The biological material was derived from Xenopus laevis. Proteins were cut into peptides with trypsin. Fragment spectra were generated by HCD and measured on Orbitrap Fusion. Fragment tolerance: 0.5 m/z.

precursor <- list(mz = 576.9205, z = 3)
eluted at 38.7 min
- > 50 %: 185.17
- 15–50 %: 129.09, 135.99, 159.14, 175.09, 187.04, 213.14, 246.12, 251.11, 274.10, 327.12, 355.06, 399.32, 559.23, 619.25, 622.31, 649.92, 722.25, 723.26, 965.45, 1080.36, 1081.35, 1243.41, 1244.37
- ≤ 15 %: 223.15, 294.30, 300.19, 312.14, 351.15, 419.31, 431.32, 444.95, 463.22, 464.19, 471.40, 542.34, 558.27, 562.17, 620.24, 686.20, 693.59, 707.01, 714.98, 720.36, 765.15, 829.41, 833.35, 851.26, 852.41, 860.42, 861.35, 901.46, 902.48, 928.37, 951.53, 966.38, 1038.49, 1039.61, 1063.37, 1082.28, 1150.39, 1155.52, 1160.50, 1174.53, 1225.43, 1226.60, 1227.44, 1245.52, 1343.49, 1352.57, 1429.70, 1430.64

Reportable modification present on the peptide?
No.

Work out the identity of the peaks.
175.09,y1 +R
312.14,y2 +H
399.32,y3 +S
562.17,y4 +Y
619.25,y5 +G
722.25,y6 +C
851.26,y7 +E
965.45,y8 +N
1080.36,y9 +D
1243.41,y10 +Y
622.31,y10²⁺
213.14,b2 +LV
300.19,b3 +S
833.35,y7-H2O
1063.37,y9-NH3
1225.43,y10-H2O
860.42,b7-H2O
185.17,a2
135.99,Imm-Y
159.14,Imm-W
620.24,y5+i
723.26,y6+i
852.41,y7+i
966.38,y8+i
1081.35,y9+i
1244.37,y10+i

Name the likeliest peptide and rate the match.
LVSWYDNECGYSHR
Chance of being right: 99%
Runners-up: none close